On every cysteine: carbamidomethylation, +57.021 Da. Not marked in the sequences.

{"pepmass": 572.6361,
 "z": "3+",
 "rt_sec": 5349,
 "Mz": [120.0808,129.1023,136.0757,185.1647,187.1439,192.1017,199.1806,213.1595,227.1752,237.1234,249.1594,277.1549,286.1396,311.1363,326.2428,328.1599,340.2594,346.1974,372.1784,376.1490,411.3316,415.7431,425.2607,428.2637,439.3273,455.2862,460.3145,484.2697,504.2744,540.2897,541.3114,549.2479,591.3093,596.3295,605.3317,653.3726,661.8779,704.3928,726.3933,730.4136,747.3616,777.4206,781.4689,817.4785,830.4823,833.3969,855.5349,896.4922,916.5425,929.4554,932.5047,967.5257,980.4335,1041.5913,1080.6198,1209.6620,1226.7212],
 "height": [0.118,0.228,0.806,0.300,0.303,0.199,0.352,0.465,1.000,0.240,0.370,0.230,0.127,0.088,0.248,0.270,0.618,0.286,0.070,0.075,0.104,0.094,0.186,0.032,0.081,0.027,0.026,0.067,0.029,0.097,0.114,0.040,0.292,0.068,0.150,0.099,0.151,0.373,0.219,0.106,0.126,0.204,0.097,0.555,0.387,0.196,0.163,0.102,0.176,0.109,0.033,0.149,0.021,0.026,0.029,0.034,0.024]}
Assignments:
ion	m/z
y3+	425.2607
y4+	540.2897
y5+	653.3726
y6+	781.4689
y7+	896.4922
y8+	967.5257
y8++	484.2697
y9+	1080.6198
y10+	1209.6620
y10++	605.3317
y11++	661.8779
y12++	726.3933
y10-H2O++	596.3295
b3-H2O+	376.1490
a2+	237.1234
internal EIE	372.1784
immonium Y	136.0757
Peptide call: YTEIELADKIDHLR
Estimated confidence: 0.99
PTMs: none; Formula: C76H122N20O25; Calculated mass: 1714.8890 Da; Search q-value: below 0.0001; Source protein: Xaa-Pro aminopeptidase app-1 (app-1, O44750); Protein positions: 354-367; Organism: Caenorhabditis elegans

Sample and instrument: The sample analysed here came from Caenorhabditis elegans. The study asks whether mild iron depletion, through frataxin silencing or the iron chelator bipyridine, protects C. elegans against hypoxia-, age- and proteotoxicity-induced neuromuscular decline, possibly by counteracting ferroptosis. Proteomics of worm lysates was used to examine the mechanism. Experimental condition: material: whole worms; extract: tryptic digest of worm lysate. The proteins had been digested by trypsin. Mass spectrometer used: Q Exactive.